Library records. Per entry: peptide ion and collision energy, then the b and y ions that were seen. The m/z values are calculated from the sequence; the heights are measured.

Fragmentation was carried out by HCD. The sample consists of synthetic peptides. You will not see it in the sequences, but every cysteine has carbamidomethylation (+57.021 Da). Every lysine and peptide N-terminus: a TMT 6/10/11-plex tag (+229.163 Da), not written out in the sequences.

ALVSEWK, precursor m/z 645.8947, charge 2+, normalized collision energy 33
301.207 | 9102 b1+
376.276 | 4700 y1+
414.291 | 10000 b2+
513.360 | 7202 b3+
562.355 | 6499 y2+
600.392 | 2400 b4+
691.398 | 1899 y3+
729.434 | 4399 b5+
778.430 | 6802 y4+
877.498 | 3301 y5+
915.514 | 1000 b6+
990.582 | 2300 y6+

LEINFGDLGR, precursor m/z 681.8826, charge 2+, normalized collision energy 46
175.119 | 4900 y1+
232.140 | 1100 y2+
343.254 | 3601 b1+
345.224 | 10000 y3+
460.251 | 500 y4+
472.297 | 7300 b2+
517.273 | 500 y5+
585.381 | 2500 b3+
664.341 | 1000 y6+
699.424 | 5000 b4+
778.384 | 900 y7+
846.492 | 500 b5+
891.468 | 1899 y8+
903.514 | 600 b6+
1018.541 | 2800 b7+
1020.511 | 1200 y9+

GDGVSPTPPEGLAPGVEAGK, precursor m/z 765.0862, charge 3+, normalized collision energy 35
376.276 | 1600 y1+
402.219 | 1200 b2+
433.297 | 3701 y2+
443.763 | 4600 y7++
459.240 | 300 b3+
479.282 | 500 y8++
504.334 | 3401 y3+
558.308 | 1400 b4+
633.377 | 3601 y4+
645.341 | 2900 b5+
725.909 | 2400 y13++
732.445 | 800 y5+
789.467 | 1200 y6+
843.441 | 7798 b7+
886.520 | 10000 y7+
957.557 | 900 y8+
1166.589 | 200 b10+
1223.611 | 700 b11+
1336.695 | 900 b12+
1353.758 | 300 y12+
1407.732 | 1300 b13+

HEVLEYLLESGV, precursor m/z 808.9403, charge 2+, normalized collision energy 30
118.086 | 300 y1+
175.108 | 700 y2+
262.140 | 800 y3+
367.229 | 300 b1+
391.182 | 400 y4+
496.272 | 400 b2+
500.769 | 10000 b6++
504.266 | 200 y5+
557.311 | 3999 b7++
595.340 | 800 b3+
613.853 | 800 b8++
617.350 | 100 y6+
678.374 | 500 b9++
708.424 | 900 b4+
721.890 | 100 b10++
837.467 | 3301 b5+
1000.530 | 3501 b6+
1113.614 | 3101 b7+
1226.698 | 1000 b8+
1355.741 | 400 b9+

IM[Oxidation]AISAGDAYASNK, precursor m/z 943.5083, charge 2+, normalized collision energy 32
343.254 | 9302 b1+
376.276 | 6201 y1+
490.319 | 4099 y2+
561.327 | 3701 b3+
577.351 | 6201 y3+
648.388 | 5400 y4+
674.411 | 3799 b4+
761.443 | 1801 b5+
811.451 | 3000 y5+
832.480 | 1200 b6+
882.488 | 10000 y6+
889.501 | 800 b7+
997.515 | 1700 y7+
1004.528 | 3101 b8+
1054.537 | 5498 y8+
1075.566 | 1200 b9+
1125.574 | 4299 y9+
1212.606 | 8999 y10+
1238.629 | 1000 b10+
1309.666 | 900 b11+
1325.690 | 2700 y11+
1396.727 | 2900 y12+
1510.741 | 500 b13+
1543.762 | 900 y13+

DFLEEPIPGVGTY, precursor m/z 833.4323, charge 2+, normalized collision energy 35
182.081 | 1400 y1+
283.129 | 800 y2+
340.150 | 500 y3+
345.197 | 1300 b1+
439.219 | 200 y4+
492.266 | 1801 b2+
593.293 | 10000 y6+
605.350 | 2800 b3+
734.392 | 4800 b4+
863.435 | 9502 b5+
960.488 | 7900 b6+
1073.572 | 7300 b7+
1227.646 | 500 b9+
1326.714 | 400 b10+

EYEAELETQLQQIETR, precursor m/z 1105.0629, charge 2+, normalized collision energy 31
175.119 | 3601 y1+
359.213 | 8599 b1+
405.209 | 1400 y3+
518.293 | 1700 y4+
522.276 | 4199 b2+
651.319 | 9302 b3+
722.356 | 4800 b4+
774.410 | 4399 y6+
851.398 | 8701 b5+
887.495 | 2200 y7+
964.482 | 5000 b6+
1015.553 | 1400 y8+
1093.525 | 10000 b7+
1116.601 | 7900 y9+
1194.573 | 1700 b8+
1245.643 | 5000 y10+
1322.631 | 3701 b9+
1358.727 | 7100 y11+
1435.715 | 3601 b10+
1487.770 | 3799 y12+
1558.807 | 5298 y13+
1687.850 | 1600 y14+
1850.913 | 3899 y15+